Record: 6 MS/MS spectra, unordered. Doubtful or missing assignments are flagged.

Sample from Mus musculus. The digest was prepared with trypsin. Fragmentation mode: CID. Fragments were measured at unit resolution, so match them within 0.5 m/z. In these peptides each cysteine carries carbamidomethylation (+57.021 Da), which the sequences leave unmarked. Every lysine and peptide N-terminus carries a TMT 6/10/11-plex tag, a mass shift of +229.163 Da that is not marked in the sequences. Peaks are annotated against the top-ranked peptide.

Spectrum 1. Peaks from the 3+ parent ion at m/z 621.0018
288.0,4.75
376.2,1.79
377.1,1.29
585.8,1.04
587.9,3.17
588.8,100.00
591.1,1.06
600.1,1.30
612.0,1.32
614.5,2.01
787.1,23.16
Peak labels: no ion series assigned
Best hit: none found

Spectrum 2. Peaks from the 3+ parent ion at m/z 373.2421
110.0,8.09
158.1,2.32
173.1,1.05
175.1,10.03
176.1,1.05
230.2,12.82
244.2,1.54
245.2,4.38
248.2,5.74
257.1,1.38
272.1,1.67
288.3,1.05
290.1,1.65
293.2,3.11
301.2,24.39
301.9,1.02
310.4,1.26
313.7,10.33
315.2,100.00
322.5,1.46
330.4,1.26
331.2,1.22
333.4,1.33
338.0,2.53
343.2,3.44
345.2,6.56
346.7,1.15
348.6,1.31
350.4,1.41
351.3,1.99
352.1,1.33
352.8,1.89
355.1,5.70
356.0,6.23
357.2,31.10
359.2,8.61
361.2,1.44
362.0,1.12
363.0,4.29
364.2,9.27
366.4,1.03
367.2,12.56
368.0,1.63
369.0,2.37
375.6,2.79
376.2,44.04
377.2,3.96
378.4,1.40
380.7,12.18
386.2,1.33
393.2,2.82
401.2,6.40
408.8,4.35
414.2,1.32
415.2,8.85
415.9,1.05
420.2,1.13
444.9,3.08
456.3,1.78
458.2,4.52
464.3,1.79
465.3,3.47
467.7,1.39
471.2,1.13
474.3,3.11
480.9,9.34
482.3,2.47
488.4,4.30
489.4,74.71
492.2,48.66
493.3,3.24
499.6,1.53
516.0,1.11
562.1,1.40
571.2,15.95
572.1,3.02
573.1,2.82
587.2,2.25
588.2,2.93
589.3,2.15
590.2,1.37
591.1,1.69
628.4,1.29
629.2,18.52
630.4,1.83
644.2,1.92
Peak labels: no ion series assigned
Best hit: no confident match

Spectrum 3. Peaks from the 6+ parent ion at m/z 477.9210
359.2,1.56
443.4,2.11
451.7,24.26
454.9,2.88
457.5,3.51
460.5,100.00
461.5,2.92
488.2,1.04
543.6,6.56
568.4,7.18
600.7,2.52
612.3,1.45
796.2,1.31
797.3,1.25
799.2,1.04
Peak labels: no ion series assigned
Best hit: unknown

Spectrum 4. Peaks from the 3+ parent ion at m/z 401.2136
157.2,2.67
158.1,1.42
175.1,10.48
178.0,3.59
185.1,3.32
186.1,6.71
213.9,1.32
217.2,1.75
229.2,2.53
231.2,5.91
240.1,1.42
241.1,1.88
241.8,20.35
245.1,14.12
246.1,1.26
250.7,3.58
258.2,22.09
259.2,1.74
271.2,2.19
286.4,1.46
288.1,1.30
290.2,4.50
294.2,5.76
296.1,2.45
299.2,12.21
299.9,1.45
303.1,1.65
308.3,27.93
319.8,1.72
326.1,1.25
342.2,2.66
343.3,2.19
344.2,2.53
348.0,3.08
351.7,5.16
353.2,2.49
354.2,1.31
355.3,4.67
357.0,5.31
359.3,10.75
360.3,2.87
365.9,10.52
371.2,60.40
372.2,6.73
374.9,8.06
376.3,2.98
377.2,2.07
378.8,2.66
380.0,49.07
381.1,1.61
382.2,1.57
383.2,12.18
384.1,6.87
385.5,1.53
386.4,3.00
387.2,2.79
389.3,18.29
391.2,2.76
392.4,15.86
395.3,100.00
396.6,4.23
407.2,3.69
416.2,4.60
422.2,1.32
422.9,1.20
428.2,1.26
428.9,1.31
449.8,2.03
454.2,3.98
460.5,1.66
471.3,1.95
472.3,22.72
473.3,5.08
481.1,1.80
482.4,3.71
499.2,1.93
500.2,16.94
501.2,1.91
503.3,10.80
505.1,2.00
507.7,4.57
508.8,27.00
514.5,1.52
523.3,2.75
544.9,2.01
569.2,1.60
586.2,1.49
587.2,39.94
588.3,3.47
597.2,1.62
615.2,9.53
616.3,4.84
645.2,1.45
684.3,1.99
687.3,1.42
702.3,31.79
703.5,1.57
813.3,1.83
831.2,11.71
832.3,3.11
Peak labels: no ion series assigned
Best hit: no reliable match

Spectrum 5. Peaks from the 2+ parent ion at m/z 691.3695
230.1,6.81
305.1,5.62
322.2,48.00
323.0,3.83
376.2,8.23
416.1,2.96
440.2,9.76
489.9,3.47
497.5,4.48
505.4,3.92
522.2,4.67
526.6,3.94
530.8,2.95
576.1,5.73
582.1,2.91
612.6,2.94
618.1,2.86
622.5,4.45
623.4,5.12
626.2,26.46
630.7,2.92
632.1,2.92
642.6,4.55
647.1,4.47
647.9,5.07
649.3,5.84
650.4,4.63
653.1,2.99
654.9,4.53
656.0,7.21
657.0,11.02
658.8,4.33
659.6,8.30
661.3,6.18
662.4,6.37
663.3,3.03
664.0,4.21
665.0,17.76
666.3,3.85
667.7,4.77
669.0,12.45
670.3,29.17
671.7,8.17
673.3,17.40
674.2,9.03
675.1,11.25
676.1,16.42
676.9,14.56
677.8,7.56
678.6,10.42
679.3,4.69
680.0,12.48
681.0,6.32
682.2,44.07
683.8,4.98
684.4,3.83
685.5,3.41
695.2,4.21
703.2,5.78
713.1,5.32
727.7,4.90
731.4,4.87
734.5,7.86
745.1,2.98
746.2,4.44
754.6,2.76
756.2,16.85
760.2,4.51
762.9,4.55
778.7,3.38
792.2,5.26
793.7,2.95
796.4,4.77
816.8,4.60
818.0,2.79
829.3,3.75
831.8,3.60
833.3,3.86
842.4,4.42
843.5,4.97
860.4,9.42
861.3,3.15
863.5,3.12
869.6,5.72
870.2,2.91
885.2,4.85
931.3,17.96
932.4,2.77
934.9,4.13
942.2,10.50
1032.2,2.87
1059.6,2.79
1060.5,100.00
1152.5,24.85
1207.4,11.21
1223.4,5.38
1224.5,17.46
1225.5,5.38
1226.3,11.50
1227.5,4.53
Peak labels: no ion series assigned
Best hit: no confident match

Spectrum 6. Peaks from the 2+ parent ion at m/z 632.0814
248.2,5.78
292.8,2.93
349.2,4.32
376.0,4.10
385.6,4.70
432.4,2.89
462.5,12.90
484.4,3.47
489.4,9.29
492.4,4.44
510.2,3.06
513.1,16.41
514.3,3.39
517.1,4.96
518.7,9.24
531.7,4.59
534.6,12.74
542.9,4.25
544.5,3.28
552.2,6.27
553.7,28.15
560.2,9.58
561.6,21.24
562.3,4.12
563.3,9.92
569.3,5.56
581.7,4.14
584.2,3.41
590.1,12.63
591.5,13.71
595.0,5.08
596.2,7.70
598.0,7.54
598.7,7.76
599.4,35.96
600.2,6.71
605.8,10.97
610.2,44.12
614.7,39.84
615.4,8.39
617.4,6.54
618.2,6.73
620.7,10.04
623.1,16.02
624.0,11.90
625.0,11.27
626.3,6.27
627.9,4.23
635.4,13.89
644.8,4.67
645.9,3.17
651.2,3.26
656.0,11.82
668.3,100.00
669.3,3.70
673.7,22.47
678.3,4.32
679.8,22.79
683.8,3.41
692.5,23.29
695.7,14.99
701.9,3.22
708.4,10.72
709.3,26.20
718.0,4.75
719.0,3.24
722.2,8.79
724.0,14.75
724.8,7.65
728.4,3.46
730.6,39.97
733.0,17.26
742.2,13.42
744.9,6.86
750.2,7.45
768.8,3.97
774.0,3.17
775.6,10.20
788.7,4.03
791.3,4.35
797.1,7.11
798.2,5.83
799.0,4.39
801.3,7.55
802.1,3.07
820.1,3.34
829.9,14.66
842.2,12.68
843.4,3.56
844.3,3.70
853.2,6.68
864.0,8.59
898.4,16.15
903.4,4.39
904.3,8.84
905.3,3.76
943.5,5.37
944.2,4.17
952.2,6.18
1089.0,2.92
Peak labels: no ion series assigned
Best hit: no peptide assigned